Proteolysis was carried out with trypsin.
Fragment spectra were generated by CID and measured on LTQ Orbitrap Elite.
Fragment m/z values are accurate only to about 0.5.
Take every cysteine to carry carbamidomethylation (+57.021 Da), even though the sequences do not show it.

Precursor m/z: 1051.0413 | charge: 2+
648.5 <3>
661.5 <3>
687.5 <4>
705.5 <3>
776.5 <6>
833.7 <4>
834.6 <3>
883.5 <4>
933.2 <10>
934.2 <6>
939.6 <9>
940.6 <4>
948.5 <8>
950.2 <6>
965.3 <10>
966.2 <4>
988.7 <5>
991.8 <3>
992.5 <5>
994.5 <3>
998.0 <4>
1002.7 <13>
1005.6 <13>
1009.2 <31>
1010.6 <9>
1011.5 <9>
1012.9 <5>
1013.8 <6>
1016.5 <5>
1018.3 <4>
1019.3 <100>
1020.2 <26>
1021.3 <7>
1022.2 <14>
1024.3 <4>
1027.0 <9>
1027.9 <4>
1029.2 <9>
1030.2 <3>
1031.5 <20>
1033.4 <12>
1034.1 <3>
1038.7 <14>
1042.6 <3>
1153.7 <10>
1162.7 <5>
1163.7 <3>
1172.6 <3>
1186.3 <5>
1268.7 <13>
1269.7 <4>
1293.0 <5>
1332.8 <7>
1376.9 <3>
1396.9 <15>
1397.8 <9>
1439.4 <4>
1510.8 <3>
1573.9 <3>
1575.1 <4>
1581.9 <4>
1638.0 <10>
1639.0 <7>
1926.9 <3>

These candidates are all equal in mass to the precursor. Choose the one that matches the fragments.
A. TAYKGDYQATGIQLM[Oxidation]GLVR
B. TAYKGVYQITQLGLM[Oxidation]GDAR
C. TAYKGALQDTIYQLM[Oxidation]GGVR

It is C, TAYKGALQDTIYQLM[Oxidation]GGVR.

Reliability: firm, 99%
Ions assigned:
648.5  y6
687.5  b7-18
705.5  b7
776.5  y7
833.7  b8
834.6  b8 13C
883.5  y16^2+
939.6  y8
940.6  y8 13C
948.5  b9
965.3  y17^2+
1031.5  b10-18
1153.7  y10
1162.7  b11
1163.7  b11 13C
1268.7  y11
1269.7  y11 13C
1396.9  y12
1397.8  y12 13C
1638.0  y15
1639.0  y15 13C